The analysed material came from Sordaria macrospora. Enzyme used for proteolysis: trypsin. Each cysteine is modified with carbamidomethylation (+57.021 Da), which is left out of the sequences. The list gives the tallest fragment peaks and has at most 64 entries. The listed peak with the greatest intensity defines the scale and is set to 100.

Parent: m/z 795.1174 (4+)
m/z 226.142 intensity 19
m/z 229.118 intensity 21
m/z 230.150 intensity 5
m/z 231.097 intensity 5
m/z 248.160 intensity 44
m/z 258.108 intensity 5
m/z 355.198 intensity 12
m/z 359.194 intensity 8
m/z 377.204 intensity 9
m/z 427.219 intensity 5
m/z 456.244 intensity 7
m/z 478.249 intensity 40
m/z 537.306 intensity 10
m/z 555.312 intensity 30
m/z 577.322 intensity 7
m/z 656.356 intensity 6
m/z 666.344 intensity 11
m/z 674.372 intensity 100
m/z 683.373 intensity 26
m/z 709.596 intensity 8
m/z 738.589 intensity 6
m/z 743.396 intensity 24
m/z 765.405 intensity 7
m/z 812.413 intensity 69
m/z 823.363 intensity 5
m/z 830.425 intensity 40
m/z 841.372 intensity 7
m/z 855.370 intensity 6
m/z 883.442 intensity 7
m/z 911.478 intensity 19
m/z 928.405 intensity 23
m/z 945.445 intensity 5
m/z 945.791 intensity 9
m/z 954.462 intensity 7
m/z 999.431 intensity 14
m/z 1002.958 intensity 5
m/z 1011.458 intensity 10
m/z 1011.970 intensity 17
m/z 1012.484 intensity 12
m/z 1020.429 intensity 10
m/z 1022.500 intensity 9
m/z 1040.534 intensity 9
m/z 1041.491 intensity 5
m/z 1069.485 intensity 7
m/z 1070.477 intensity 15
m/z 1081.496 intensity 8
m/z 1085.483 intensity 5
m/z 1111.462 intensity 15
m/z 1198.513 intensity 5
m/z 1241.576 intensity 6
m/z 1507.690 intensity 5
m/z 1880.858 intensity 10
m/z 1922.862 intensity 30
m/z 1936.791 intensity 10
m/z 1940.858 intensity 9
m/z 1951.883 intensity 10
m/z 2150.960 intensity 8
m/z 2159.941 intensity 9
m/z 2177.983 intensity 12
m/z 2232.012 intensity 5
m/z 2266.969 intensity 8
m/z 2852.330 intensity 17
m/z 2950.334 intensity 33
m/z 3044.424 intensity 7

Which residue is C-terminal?
Lysine (K).

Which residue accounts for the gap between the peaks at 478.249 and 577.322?
The peaks are 99.073 apart, matching valine (V) with residue mass 99.068.

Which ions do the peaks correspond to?
y2 +TK at 248.160, y3 +E at 377.204, y4 +T at 478.249, y5 +V at 577.322, y6 +P at 674.372, y7 +S[+79.9663] at 841.372, y8 +S at 928.405, y9 +A at 999.431, y10 +A at 1070.477, y19++ at 1069.485, y20 +E at 2266.969, b2 +EV at 229.118, b8 at 911.478, b8++ at 456.244, b9 +E at 1040.534, y2-H2O at 230.150, y3-H2O at 359.194, y6-H2O at 656.356, y7-H3PO4 at 743.396, y7-H2O at 823.363, y8-H3PO4 at 830.425, y18-H3PO4 at 1940.858, b6-H2O at 666.344, b7-H2O at 765.405, b9-H2O at 1022.500, b19-NH3++ at 1081.496, b20-H2O at 2232.012, internal ET at 231.097, internal QE at 258.108, internal PKE at 355.198, internal PVTE at 427.219, internal PKETV at 555.312, internal PKETVQ at 683.373

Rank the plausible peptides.
EVPKETVQEVTNDHEKEDAASS[+79.9663]PVTETK - probable, 95%

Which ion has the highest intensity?
Ion: y6. m/z: 674.372. Corresponds to the last 6 residues (PVTETK), charge 1+.